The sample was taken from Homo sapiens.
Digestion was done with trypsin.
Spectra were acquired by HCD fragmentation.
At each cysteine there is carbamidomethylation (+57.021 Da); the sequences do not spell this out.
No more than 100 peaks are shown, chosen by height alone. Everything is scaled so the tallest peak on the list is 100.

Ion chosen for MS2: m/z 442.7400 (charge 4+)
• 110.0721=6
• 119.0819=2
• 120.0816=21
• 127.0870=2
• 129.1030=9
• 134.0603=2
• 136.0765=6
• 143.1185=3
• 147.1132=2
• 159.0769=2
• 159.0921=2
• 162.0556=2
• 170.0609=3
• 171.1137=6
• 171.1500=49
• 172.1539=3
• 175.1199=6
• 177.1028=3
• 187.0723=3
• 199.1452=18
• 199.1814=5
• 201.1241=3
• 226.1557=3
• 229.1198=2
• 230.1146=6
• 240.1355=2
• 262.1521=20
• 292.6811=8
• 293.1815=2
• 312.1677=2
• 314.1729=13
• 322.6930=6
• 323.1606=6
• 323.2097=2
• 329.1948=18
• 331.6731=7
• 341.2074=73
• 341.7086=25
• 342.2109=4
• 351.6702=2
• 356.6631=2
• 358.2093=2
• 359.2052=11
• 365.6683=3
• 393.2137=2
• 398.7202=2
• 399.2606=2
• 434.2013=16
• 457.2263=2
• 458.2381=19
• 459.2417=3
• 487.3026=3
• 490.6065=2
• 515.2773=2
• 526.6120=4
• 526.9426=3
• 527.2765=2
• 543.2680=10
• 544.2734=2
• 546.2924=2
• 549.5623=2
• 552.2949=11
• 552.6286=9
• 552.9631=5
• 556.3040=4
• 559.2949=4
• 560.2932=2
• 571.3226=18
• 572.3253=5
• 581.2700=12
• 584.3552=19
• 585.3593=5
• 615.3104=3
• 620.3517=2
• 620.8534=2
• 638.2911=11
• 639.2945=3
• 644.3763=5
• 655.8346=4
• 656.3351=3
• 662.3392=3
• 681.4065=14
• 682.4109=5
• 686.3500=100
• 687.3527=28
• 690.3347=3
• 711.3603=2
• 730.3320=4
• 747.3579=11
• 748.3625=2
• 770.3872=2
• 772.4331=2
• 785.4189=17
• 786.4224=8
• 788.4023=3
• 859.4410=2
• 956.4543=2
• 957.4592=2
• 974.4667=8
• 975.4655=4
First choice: LGETQKAMLDPPKPSR
Estimated confidence: highly likely, 90%
Runners-up: nothing close
PTMs: none | Chemical formula: C76H130N22O24S | Monoisotopic mass: 1766.9349 Da | Error: -2.3 ppm | Matched intensity: 31% | Bond coverage: 12 of 15 | Protein: E3 ubiquitin-protein ligase RNF25 (RNF25, Q96BH1) | Position in protein: 329-344 | Organism: Homo sapiens
What each peak is: 341.2074 [y6++], 341.7086 [y6++ isotope], 262.1521 [y2], 584.3552 [y5], 681.4065 [y6], 552.2949 [y15+++], 359.2052 [y3], 552.6286 [y15+++ isotope], 292.6811 [y5++], 171.1137 [b2], 175.1199 [y1], 552.9631 [y15+++ 2nd isotope], 682.4109 [y6 isotope], 585.3593 [y5 isotope], 556.3040 [y10++], 342.2109 [y6++ 2nd isotope], 459.2417 [internal-QKAM], 143.1185 [a2], 487.3026 [y4], 859.4410 [b8], 293.1815 [y5++ isotope], 620.8534 [y11++ isotope], 620.3517 [y11++], 358.2093 [internal-TQK], 323.2097 [internal-PPK], 398.7202 [y7++]